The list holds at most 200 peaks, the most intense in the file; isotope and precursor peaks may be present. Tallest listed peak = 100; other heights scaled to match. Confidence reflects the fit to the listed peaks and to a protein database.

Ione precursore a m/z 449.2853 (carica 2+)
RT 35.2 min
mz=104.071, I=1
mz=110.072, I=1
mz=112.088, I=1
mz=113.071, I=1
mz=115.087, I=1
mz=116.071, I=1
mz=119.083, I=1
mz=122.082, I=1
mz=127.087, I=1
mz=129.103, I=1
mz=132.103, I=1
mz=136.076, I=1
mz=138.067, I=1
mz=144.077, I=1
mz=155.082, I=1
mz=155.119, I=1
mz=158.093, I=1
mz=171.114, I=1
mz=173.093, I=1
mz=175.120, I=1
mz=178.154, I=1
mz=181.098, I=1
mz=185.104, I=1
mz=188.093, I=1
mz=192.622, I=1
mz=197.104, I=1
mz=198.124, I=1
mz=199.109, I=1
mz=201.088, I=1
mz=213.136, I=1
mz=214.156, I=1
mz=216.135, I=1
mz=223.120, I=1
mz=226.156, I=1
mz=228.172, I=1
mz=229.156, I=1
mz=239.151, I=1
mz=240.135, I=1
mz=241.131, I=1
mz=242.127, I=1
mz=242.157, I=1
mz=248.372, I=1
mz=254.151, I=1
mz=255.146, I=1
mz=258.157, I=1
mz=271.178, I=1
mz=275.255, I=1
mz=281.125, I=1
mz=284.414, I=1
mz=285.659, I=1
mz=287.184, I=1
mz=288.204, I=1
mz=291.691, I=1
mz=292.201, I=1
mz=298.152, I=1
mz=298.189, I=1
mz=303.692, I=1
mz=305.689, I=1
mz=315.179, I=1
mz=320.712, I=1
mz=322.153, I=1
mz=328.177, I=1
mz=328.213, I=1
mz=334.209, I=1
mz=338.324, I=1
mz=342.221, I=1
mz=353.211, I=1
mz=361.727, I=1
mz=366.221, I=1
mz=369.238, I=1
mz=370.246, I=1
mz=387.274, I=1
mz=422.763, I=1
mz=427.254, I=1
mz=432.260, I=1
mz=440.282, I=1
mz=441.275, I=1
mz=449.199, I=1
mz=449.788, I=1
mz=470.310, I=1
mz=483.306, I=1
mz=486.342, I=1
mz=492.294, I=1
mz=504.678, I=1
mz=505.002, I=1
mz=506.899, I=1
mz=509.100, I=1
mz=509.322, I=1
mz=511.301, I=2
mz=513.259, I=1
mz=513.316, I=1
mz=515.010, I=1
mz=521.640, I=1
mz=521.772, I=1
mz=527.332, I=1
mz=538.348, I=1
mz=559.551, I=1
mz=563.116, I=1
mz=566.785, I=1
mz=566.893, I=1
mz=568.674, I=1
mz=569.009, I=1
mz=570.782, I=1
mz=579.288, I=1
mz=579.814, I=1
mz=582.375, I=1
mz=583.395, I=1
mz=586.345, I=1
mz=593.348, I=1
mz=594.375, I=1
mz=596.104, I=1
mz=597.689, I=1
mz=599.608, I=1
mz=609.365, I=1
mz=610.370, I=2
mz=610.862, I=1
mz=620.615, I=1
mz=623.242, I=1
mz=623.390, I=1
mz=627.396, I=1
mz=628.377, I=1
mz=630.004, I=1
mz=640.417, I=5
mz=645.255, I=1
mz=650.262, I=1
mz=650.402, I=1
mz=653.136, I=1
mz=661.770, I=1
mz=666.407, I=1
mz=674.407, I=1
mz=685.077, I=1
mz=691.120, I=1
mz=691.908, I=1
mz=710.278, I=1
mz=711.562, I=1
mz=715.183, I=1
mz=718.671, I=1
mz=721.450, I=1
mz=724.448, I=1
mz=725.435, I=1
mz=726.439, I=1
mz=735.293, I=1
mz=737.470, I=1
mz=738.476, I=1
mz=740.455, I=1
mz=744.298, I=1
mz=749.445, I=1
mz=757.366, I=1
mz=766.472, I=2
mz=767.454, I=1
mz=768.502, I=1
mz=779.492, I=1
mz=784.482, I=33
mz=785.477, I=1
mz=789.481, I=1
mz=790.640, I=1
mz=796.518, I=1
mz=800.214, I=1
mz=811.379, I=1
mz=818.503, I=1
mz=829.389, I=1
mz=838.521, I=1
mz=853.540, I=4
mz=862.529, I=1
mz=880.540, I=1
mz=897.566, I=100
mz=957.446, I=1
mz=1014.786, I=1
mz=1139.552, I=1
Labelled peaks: y1+ (132.103), y2+ (288.204), y3+ (387.274), y4+ (486.342), y5+ (583.395), y5++ (292.201), y6+ (640.417), y6++ (320.712), y7+ (796.518), b2+ (258.157), b3+ (315.179), b5+ (511.301), b6+ (610.370), b6++ (305.689), b7+ (766.472), y2-NH3+ (271.178), y3-NH3+ (370.246), y6-NH3+ (623.390), y7-NH3+ (779.492), b2-NH3+ (241.131), b3-NH3+ (298.152), b6-NH3+ (593.348), b7-NH3+ (749.445), a3+ (287.184), a5+ (483.306), a6+ (582.375), a7+ (738.476), p-H2O++ (440.282), p+ (897.566), immonium R-NH3 (112.088)
Matches:
* TRGPVVRL, probability 90%
Theoretical neutral mass: 896.5556 Da
Mass error: +0.5 ppm
Share of listed intensity explained: 70%
Backbone bonds with an ion: 7 of 7
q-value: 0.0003
Protein match: 3-hydroxy-3-methylglutaryl-coenzyme A reductase (HMGCR, P04035)
Precursor neutral mass: 896.556 Da
Order taken from the database: none

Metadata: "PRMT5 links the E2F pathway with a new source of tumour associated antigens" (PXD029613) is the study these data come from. Organism of origin: Homo sapiens. Sample details: strain: HCT116; material: colon cancer cells. The spectra come from peptides that were not subjected to protease digestion. The experiment used Orbitrap Fusion Lumos as its mass spectrometer.